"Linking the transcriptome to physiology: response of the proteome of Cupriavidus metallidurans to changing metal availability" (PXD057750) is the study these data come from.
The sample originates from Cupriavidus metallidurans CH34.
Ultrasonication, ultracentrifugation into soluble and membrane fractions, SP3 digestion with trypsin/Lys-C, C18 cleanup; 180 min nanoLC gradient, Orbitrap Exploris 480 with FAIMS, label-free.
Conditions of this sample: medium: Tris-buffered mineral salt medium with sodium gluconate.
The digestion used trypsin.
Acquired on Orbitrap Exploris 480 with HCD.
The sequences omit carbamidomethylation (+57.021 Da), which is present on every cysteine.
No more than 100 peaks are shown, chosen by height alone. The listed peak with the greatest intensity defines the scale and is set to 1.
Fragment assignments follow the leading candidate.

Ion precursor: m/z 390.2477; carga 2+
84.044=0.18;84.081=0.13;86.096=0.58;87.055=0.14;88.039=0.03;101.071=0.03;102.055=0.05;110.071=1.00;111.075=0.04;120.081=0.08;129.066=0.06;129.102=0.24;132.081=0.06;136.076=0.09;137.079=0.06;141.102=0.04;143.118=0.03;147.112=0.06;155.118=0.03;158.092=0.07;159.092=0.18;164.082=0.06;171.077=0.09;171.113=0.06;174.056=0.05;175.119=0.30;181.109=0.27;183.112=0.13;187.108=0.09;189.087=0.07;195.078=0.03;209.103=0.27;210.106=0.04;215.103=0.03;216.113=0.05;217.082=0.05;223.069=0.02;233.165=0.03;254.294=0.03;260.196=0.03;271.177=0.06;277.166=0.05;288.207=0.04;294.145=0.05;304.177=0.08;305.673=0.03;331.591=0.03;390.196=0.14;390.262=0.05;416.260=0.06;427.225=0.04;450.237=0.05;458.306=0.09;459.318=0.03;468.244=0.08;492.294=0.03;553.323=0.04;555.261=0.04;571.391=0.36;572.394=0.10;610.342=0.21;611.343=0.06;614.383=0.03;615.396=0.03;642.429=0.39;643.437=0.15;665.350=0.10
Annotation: 110.071 [imm. H], 86.096 [imm. L/I], 642.429 [y6], 571.391 [y5], 175.119 [y1], 209.103 [b2], 181.109 [a2], 643.437 [y6 isotope], 572.394 [y5 isotope], 458.306 [y4], 304.177 [b3-H2O], 158.092 [y1-NH3], 171.113 [int. LG], 271.177 [y2-NH3], 111.075 [imm. H isotope], 210.106 [b2 isotope], 288.207 [y2], 492.294 [b5], 143.118 [int. LG-CO]
Candidates, best first:
1) HALGILR (high)
Formula: C35H62N12O8
Monoisotopic mass: 778.4814 Da
Bond coverage: 5 of 6
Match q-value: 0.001
Species: Cupriavidus metallidurans
Precursor neutral mass: 778.481 Da
Order not fixed by the main ion series: G4-I5